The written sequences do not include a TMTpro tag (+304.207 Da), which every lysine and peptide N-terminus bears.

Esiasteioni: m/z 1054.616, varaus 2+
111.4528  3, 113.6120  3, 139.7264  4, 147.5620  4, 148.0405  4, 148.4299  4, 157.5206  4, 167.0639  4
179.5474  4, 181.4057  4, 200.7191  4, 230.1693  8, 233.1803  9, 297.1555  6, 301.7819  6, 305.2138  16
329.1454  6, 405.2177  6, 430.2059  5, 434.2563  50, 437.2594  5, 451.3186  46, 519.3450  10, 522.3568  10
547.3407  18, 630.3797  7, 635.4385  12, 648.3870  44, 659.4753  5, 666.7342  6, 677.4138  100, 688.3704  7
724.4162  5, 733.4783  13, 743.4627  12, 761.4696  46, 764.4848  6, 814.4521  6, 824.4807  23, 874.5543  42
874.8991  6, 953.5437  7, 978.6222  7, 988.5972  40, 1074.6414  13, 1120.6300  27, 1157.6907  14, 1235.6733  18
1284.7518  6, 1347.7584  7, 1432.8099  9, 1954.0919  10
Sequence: EITIINPAQFPEK
Chance of being right: 99%
Modifications: only the fixed ones
Theoretical neutral mass: 2107.2174 Da
Share of listed intensity explained: 70%
Cleavages seen: 9 of 12
Order not fixed by the main ion series: P7-Q9, P11-E12
Fragment assignments: 677.41 [y3] | 434.26 [b1] | 761.47 [b4] | 451.32 [y1] | 648.39 [b3] | 874.55 [b5] | 988.60 [b6] | 1120.63 [y7] | 824.48 [y4] | 547.34 [b2] | 305.21 [whole tag] | 733.48 [a4] | 743.46 [b4-18] | 519.35 [a2] | 630.38 [b3-18] | 1347.76 [y9] | 1284.75 [b9] | 297.16 [int(PAQ)]

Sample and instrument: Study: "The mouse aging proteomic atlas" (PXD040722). The sample analysed here came from Mus musculus. Experimental condition: strain: C57BL/6J; genotype: wild type; mixed in run: ages 6, 15, 24 and 30 months. Proteolysis was carried out with trypsin. Data were collected on Orbitrap Fusion Lumos.